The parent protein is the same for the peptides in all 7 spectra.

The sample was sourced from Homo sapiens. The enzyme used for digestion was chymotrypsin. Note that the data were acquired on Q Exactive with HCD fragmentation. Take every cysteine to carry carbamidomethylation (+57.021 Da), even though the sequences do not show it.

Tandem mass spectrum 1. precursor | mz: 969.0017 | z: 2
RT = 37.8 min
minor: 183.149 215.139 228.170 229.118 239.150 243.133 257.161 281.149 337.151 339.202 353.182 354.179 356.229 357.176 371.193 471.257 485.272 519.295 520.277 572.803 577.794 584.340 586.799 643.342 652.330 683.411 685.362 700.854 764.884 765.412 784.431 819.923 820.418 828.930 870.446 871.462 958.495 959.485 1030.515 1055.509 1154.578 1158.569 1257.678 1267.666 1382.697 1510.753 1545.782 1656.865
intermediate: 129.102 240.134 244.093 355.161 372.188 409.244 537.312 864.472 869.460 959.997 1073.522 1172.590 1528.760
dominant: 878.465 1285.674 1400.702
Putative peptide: ELQASRVSSDVIDQKVY [99%]
Peaks accounted for: [(215.14, "a2"), (228.17, "internal KV"), (229.12, "internal ID"), (243.13, "b2"), (244.09, "internal DQ"), (257.16, "internal QK"), (281.15, "y2"), (353.18, "b3-H2O"), (356.23, "internal QKV"), (357.18, "internal IDQ"), (371.19, "b3"), (372.19, "internal DQK"), (409.24, "y3"), (471.26, "internal DQKV"), (485.27, "internal IDQK"), (519.30, "y4-H2O"), (520.28, "y4-NH3"), (577.79, "b11-H2O²⁺"), (586.80, "b11²⁺"), (643.34, "b12²⁺"), (652.33, "y5"), (685.36, "b6"), (700.85, "b13²⁺"), (764.88, "b14²⁺"), (765.41, "y6"), (784.43, "b7"), (819.92, "b15-H2O²⁺"), (820.42, "b15-NH3²⁺"), (828.93, "b15²⁺"), (869.46, "b16-H2O²⁺"), (871.46, "b8"), (878.47, "b16²⁺"), (958.50, "b9"), (960.00, "precursor-H2O²⁺"), (1055.51, "b10-H2O"), (1073.52, "b10"), (1154.58, "b11-H2O"), (1172.59, "b11"), (1257.68, "a12"), (1267.67, "b12-H2O"), (1285.67, "b12"), (1382.70, "b13-H2O"), (1400.70, "b13"), (1510.75, "b14-H2O"), (1528.76, "b14"), (1656.87, "b15")]

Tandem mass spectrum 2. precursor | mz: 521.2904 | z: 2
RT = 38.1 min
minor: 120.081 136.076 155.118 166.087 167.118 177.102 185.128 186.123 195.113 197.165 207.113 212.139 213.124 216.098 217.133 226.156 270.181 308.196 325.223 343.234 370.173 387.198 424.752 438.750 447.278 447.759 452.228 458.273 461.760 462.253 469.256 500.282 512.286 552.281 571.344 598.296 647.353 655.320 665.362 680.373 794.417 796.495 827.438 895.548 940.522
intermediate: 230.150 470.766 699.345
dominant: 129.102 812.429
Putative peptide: TKLTERFF [99%]
Peaks accounted for: [(120.08, "imm F"), (166.09, "y1"), (212.14, "b2-H2O"), (213.12, "b2-NH3"), (230.15, "b2"), (325.22, "b3-H2O"), (343.23, "b3"), (387.20, "internal TER"), (438.75, "b7²⁺"), (452.23, "y3-NH3"), (461.76, "y7-H2O²⁺"), (462.25, "y7-NH3²⁺"), (469.26, "y3"), (470.77, "y7²⁺"), (500.28, "internal LTER"), (512.29, "precursor-H2O²⁺"), (598.30, "y4"), (699.35, "y5"), (794.42, "y6-H2O"), (812.43, "y6"), (940.52, "y7")]

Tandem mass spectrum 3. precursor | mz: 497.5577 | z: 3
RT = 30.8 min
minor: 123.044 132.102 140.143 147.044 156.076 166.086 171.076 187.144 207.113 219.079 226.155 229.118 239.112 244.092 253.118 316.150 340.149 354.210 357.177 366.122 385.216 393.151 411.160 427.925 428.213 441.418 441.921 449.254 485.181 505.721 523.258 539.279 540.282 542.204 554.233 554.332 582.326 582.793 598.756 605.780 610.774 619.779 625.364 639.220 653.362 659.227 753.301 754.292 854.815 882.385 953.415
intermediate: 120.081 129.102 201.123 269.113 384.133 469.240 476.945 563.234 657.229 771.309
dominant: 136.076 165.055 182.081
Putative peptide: DMHTGDPKQDLAY [99%]
Peaks accounted for: [(136.08, "imm Y"), (182.08, "y1"), (201.12, "internal DL-CO"), (219.08, "a2"), (226.16, "internal PK"), (229.12, "internal DL"), (239.11, "internal HT"), (244.09, "internal QD"), (253.12, "y2"), (357.18, "internal QDL"), (366.12, "b3-H2O"), (384.13, "b3"), (411.16, "internal HTGD"), (428.21, "internal QDLA"), (469.24, "internal DPKQ"), (485.18, "b4"), (505.72, "b9²⁺"), (542.20, "b5"), (554.23, "b10-H2O²⁺"), (563.23, "b10²⁺"), (582.33, "internal PKQDL"), (610.77, "b11-H2O²⁺"), (619.78, "b11²⁺"), (639.22, "b6-H2O"), (653.36, "internal PKQDLA"), (657.23, "b6"), (882.39, "b8")]

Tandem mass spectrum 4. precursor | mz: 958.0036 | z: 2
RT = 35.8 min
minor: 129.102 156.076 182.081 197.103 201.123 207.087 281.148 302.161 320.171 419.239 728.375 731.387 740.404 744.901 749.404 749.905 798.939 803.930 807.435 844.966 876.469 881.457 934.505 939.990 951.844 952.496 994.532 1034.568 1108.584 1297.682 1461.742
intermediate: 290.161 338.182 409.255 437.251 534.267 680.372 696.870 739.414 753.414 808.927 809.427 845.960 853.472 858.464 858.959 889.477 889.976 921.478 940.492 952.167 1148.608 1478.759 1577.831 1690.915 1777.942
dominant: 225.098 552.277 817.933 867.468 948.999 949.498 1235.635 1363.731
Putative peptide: HSLVDKSNINRQLEVY [99%]
Peaks accounted for: [(182.08, "y1"), (197.10, "a2"), (201.12, "internal SL"), (207.09, "b2-H2O"), (225.10, "b2"), (281.15, "y2"), (320.17, "b3-H2O"), (338.18, "b3"), (409.26, "a4"), (419.24, "b4-H2O"), (437.25, "b4"), (534.27, "b5-H2O"), (552.28, "b5"), (680.37, "b6"), (696.87, "b12²⁺"), (744.90, "b13-NH3²⁺"), (753.41, "b13²⁺"), (807.44, "y6"), (808.93, "b14-H2O²⁺"), (809.43, "b14-NH3²⁺"), (817.93, "b14²⁺"), (845.96, "y14²⁺"), (858.46, "b15-H2O²⁺"), (858.96, "b15-NH3²⁺"), (867.47, "b15²⁺"), (889.48, "y15²⁺"), (889.98, "y15²⁺ 13C"), (921.48, "y7"), (949.00, "precursor-H2O²⁺"), (949.50, "precursor-NH3²⁺"), (994.53, "b9"), (1034.57, "y8"), (1148.61, "y9"), (1235.64, "y10"), (1363.73, "y11"), (1461.74, "y12-NH3"), (1478.76, "y12"), (1577.83, "y13"), (1690.92, "y14"), (1777.94, "y15")]

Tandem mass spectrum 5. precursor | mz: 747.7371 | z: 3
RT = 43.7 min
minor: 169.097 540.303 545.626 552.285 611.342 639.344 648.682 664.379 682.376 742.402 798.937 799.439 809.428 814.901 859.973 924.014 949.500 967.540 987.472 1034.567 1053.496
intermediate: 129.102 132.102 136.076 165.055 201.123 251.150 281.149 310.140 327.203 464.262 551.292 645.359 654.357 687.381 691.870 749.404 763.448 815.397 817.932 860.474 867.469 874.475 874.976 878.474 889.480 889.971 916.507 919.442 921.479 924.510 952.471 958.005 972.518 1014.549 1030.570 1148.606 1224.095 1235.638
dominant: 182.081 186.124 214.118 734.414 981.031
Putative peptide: NVLHSLVDKSNINRQLEVY [99%]
Peaks accounted for: [(136.08, "imm Y"), (182.08, "y1"), (186.12, "a2"), (201.12, "internal SL"), (214.12, "b2"), (251.15, "internal LH"), (281.15, "y2"), (327.20, "b3"), (464.26, "b4"), (551.29, "b5"), (664.38, "b6"), (682.38, "y11²⁺"), (763.45, "b7"), (859.97, "b15²⁺"), (860.47, "b15²⁺ 13C"), (878.47, "b8"), (889.48, "y15²⁺"), (916.51, "b16²⁺"), (921.48, "y7"), (949.50, "y16-NH3²⁺"), (958.01, "y16²⁺"), (972.52, "b17-NH3²⁺"), (981.03, "b17²⁺"), (1014.55, "y17²⁺"), (1030.57, "b18²⁺"), (1034.57, "y8"), (1148.61, "y9"), (1235.64, "y10")]

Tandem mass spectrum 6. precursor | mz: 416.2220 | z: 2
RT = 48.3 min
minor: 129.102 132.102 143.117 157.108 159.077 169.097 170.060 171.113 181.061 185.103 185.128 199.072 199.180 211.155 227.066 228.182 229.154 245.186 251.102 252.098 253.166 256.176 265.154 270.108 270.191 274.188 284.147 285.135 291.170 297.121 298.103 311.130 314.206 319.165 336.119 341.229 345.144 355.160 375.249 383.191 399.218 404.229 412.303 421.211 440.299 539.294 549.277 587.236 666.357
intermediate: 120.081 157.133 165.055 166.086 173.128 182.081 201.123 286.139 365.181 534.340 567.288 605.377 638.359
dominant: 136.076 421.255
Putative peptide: (pyro)-QDAIRVF [99%]
Peaks accounted for: [(120.08, "imm F"), (157.13, "internal AI-CO"), (166.09, "y1"), (185.13, "internal AI"), (199.07, "a2"), (227.07, "b2"), (228.18, "internal RV-CO"), (256.18, "internal RV"), (265.15, "y2"), (270.11, "a3"), (270.19, "internal IR"), (284.15, "b5²⁺"), (298.10, "b3"), (341.23, "internal AIR"), (404.23, "y3-NH3"), (421.26, "y3"), (440.30, "internal AIRV"), (534.34, "y4"), (539.29, "a5"), (549.28, "b5-H2O"), (567.29, "b5"), (605.38, "y5"), (638.36, "a6"), (666.36, "b6")]

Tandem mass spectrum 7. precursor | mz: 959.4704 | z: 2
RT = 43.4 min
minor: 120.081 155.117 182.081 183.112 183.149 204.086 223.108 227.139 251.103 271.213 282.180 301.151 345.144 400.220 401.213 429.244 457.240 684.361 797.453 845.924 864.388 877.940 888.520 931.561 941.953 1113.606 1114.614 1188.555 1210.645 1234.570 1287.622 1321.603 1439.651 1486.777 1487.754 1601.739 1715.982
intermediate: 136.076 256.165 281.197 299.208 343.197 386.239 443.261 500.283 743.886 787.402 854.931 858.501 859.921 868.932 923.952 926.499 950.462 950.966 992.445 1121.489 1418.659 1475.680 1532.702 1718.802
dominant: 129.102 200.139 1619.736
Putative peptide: AKVSGGPSLEQRFESYY [99%]
Peaks accounted for: [(120.08, "imm F"), (136.08, "imm Y"), (182.08, "y1"), (183.11, "b2-NH3"), (200.14, "b2"), (223.11, "internal SY-CO"), (251.10, "internal SY"), (271.21, "a3"), (281.20, "b3-H2O"), (282.18, "b3-NH3"), (299.21, "b3"), (301.15, "internal VSGG"), (345.14, "y2"), (386.24, "b4"), (443.26, "b5"), (500.28, "b6"), (684.36, "b8"), (743.89, "b14²⁺"), (787.40, "b15²⁺"), (797.45, "b9"), (864.39, "y6"), (868.93, "b16²⁺"), (923.95, "y16²⁺"), (926.50, "b10"), (950.46, "precursor-H2O²⁺"), (950.97, "precursor-H2O²⁺ 13C"), (992.45, "y7"), (1121.49, "y8"), (1210.65, "b12"), (1234.57, "y9"), (1321.60, "y10"), (1418.66, "y11"), (1475.68, "y12"), (1486.78, "b14"), (1532.70, "y13"), (1619.74, "y14"), (1718.80, "y15")]

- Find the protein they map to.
  Eukaryotic translation initiation factor 3 subunit L (EIF3L, Q9Y262).

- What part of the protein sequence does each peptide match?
  DMHTGDPKQDLAY (24-36), ELQASRVSSDVIDQKVY (73-89), TKLTERFF (100-107), AKVSGGPSLEQRFESYY (142-158), NVLHSLVDKSNINRQLEVY (229-247), HSLVDKSNINRQLEVY (232-247), QDAIRVF (330-336).

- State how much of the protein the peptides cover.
  Sequence coverage: 81/564 residues, 14%.